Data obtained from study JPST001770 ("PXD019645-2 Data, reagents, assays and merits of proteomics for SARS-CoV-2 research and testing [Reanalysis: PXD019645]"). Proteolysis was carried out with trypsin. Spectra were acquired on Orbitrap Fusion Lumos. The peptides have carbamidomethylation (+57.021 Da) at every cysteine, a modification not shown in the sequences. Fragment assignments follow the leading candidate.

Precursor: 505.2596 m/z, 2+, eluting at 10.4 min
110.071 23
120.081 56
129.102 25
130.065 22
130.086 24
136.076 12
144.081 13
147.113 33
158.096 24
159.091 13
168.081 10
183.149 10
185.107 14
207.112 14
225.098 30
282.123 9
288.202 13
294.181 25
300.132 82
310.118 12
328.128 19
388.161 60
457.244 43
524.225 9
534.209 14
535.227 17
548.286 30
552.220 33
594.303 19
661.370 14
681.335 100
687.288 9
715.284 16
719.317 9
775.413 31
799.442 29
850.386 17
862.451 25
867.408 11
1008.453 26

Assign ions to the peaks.
120.081 (imm F); 207.112 (a2); 288.202 (y2); 548.286 (y4); 661.370 (y5); 775.413 (y6); 862.451 (y7)

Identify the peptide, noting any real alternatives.
1. FSNIMEIR (prob. 0.99)

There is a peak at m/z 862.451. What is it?
Ion: y7. m/z: 862.451. Corresponds to the last 7 residues (SNIMEIR), charge 1+.